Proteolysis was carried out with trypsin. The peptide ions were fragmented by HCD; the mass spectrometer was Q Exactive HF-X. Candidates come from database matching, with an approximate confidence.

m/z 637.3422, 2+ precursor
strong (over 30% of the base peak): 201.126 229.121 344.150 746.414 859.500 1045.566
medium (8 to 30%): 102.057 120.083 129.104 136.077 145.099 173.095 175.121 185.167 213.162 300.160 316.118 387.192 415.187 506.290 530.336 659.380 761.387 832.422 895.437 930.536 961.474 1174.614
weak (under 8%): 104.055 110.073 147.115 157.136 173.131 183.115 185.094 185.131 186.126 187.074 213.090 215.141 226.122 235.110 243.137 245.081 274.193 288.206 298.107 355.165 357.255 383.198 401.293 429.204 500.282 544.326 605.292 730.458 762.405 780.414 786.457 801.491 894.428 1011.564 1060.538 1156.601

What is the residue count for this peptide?
It contains 11 residues.

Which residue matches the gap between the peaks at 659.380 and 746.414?
Spacing 87.034 -> serine (S), residue mass 87.032.

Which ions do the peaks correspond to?
102.06 (imm(E)) | 157.14 (internal AL-CO) | 175.12 (y1) | 185.13 (internal AL) | 187.07 (internal DA) | 201.13 (a2) | 215.14 (internal EL-CO) | 229.12 (b2) | 243.14 (internal EL) | 245.08 (internal ED) | 288.21 (y2) | 298.11 (internal EDA-H2O) | 300.16 (internal DAL) | 316.12 (internal EDA) | 344.15 (b3) | 387.19 (a4) | 401.29 (y3) | 415.19 (b4) | 429.20 (internal EDAL) | 530.34 (y4) | 659.38 (y5) | 746.41 (y6) | 859.50 (y7) | 930.54 (y8) | 1045.57 (y9) | 1156.60 (y10-H2O) | 1174.61 (y10)

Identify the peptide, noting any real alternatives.
- VEDALSEELLR - 99%